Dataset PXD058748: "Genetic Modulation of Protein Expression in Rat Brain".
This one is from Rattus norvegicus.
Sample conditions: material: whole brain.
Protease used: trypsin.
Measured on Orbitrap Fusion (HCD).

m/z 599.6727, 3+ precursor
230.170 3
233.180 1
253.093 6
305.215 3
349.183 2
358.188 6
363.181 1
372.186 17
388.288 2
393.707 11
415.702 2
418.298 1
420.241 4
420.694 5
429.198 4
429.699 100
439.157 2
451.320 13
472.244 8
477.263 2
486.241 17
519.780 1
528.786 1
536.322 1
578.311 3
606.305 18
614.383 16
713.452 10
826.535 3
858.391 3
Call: (tmtpro)-DGEHDLIVYK(tmtpro)
Probability correct: 0.99
PTMs: a TMTpro tag on the N-terminus and a TMTpro tag on K10
Calculated mass: 1795.9965 Da
Ion assignments:
253.09: HD internal
305.22: cleaved tag
363.18: b4-H2O²⁺
372.19: b4²⁺
420.24: b1
420.69: b5-H2O²⁺
429.70: b5²⁺
439.16: GEHD internal
451.32: y1
477.26: b2
486.24: b6²⁺
578.31: a3
606.31: b3
614.38: y2
713.45: y3
826.54: y4
858.39: b5